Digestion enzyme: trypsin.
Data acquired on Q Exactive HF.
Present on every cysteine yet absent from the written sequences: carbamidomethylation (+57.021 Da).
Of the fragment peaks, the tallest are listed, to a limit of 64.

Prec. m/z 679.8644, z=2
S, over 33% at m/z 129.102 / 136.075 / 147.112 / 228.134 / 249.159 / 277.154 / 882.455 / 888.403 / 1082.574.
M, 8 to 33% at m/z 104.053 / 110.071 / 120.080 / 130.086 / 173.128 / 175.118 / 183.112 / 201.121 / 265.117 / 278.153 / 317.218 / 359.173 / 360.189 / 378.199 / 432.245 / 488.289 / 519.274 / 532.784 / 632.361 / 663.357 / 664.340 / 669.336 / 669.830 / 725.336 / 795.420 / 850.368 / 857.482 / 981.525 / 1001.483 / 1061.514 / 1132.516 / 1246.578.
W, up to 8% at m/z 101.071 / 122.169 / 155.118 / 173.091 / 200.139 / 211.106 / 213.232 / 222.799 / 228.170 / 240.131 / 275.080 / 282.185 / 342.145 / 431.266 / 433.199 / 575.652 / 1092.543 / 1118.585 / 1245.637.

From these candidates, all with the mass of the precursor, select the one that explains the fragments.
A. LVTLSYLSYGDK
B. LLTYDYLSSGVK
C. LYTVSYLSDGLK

Option C. Matches among the b and y ions: 2 for A, 3 for B and 12 for C.

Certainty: firm
Fragment matches: y1 at 147.112, y3 at 317.218, y4 at 432.245, y5 at 519.274, y6 at 632.361, y7 at 795.420, y8 at 882.455, y9 at 981.525, y10 at 1082.574, y11 at 1245.637, b2 at 277.154, b3 at 378.199, y1-H2O at 129.102, y1-NH3 at 130.086, y10-H2O 2+ at 532.784, b3-H2O at 360.189, a2 at 249.159, internal TV-CO at 173.128, internal TV-H2O at 183.112, internal TV at 201.121, internal YT at 265.117, Y immonium at 136.075